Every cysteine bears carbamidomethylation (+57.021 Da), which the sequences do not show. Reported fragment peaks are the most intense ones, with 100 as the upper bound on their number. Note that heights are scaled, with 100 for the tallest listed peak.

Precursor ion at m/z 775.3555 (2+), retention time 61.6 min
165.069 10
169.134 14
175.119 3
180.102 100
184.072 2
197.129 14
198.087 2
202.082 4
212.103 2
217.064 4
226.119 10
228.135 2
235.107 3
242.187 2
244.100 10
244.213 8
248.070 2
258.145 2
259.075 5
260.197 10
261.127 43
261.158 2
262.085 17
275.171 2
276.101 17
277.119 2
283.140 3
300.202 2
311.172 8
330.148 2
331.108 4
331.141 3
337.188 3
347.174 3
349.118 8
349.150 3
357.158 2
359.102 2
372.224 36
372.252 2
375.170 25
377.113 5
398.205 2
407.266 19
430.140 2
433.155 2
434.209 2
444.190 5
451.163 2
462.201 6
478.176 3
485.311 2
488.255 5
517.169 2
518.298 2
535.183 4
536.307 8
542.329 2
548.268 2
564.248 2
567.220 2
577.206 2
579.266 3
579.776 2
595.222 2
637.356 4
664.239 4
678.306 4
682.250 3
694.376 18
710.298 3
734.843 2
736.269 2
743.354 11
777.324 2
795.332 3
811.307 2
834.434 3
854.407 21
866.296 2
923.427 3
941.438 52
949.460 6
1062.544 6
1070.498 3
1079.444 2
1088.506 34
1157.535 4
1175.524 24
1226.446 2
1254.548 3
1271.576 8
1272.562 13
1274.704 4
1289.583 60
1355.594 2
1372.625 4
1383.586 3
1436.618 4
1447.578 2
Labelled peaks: y2 +LK (260.20), y3 +F (407.27), y4 +E (536.31), y5 +T (637.36), y6 +G (694.38), y7 +C (854.41), y8 +S (941.44), y9 +F (1088.51), y11 +NS (1289.58), y12 +M(ox) (1436.62), b2 +IM(ox) (261.13), b3 +N (375.17), b4 +S (462.20), y2-H2O (242.19), y4-H2O (518.30), y8-H2O (923.43), y9-H2O (1070.50), y10-H2O (1157.54), y10-H2O++ (579.27), y11-H2O (1271.58), y11-NH3 (1272.56), y12-CH4SO (1372.63), y12-NH3++ (710.30), b2-CH4SO (197.13), b3-CH4SO (311.17), b3-H2O (357.16), b4-CH4SO (398.21), b4-H2O (444.19), b10-CH4SO (1079.44), a3 (347.17), a4 (434.21), prec-CH4SO++ (743.35), internal NS-H2O (184.07), internal NS (202.08), internal SF (235.11), internal SC (248.07), internal FL (261.16), internal M(ox)N (262.09), internal EF (277.12), internal M(ox)NS-H2O (331.11), internal NSF-H2O (331.14), internal M(ox)NS (349.12), internal NSF (349.15)
Likeliest peptide: IM(ox)NSFSCGTEFLK
Reliability: very strong
Formula: C67H104N16O22S2
Monoisotopic mass: 1548.6953 Da
Error: +0.8 ppm
Backbone bonds with an ion: 11 of 12
Protein match: Uncharacterized protein (EHI_050520, C4LTS5)
Residues: 100-112
Probably mixed in: M(ox)QVLLDYEGIPQK [z=2] - y2 (275.17), b2 (276.10), y3 (372.22), y4 (485.31), b4 (488.26), y5 (542.33), y7 (834.43), y8 (949.46), y9 (1062.54), y11 (1274.70)

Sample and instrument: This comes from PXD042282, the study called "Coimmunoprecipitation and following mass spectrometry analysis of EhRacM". Organism(s): Entamoeba histolytica HM-1:IMSS. Recorded for this sample: strain: HM-1:IMSS; material: trophozoites; genotype: HA-EhRacM overexpression; treatment: DSP crosslinking; medium: BIS medium; extract: anti-HA co-immunoprecipitation eluate. The proteins underwent trypsin digestion. The data come from Orbitrap Fusion Lumos.